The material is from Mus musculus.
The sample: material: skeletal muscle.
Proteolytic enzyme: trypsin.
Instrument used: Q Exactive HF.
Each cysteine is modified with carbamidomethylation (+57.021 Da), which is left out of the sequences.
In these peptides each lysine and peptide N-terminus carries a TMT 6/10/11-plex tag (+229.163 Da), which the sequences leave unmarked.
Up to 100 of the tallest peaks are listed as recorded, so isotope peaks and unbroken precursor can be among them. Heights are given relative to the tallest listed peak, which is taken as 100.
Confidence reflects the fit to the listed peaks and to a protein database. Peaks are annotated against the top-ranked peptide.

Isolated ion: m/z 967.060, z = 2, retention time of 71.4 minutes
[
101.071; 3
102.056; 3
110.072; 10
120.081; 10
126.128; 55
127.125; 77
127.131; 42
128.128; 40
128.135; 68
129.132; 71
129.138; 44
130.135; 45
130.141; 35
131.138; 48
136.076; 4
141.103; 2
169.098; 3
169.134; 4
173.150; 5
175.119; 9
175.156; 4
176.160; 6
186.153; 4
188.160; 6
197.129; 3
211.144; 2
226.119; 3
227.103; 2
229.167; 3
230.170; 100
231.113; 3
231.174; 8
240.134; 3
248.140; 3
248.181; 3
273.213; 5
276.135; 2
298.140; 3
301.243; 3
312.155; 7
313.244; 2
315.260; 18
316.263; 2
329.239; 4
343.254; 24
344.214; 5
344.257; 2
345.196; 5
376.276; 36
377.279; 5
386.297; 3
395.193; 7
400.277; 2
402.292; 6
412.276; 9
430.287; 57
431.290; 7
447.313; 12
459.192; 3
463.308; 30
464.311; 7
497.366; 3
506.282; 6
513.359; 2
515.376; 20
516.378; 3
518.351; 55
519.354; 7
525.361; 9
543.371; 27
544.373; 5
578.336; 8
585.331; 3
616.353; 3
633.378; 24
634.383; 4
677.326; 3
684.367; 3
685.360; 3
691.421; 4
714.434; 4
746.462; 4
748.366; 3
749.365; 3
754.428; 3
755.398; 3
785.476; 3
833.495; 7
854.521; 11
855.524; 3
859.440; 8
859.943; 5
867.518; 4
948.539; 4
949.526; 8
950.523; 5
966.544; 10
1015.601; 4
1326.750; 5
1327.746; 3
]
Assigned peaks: [(126.13, "reporter ion"), (127.13, "reporter ion"), (127.13, "reporter ion"), (128.13, "reporter ion"), (128.14, "reporter ion"), (129.13, "reporter ion"), (129.14, "reporter ion"), (130.14, "reporter ion"), (130.14, "reporter ion"), (131.14, "reporter ion"), (169.13, "internal PV-CO"), (197.13, "internal PV"), (211.14, "internal IP"), (230.17, "tag ion"), (231.17, "tag ion 13C"), (312.16, "internal PVD"), (315.26, "a1"), (316.26, "a1 13C"), (343.25, "b1"), (344.26, "b1 13C"), (376.28, "y1"), (377.28, "y1 13C"), (402.29, "a2"), (412.28, "b2-H2O"), (430.29, "b2"), (431.29, "b2 13C"), (447.31, "y2"), (459.19, "internal PVDM(+15.99)"), (515.38, "a3"), (516.38, "a3 13C"), (518.35, "y3"), (519.35, "y3 13C"), (525.36, "b3-H2O"), (543.37, "b3"), (544.37, "b3 13C"), (616.35, "y4-NH3"), (633.38, "y4"), (634.38, "y4 13C"), (746.46, "y5"), (833.50, "y6"), (854.52, "b6"), (855.52, "b6 13C"), (1015.60, "y8-CH4SO"), (1326.75, "y11-CH4SO"), (1327.75, "y11-CH4SO 13C")]
Candidates:
* ISIPVDM(+15.99)VSIN(+0.98)AAK | confident
Theoretical neutral mass: 1932.1007 Da
Explained intensity: 79%
Bonds covered: 10 of 13
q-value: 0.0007
Source protein: Nebulin (Neb, A0A571BF58)
Protein positions: 4539-4552
Observed mass: 1932.105 Da
Residues the ladder does not order: P4-D6, M7-V8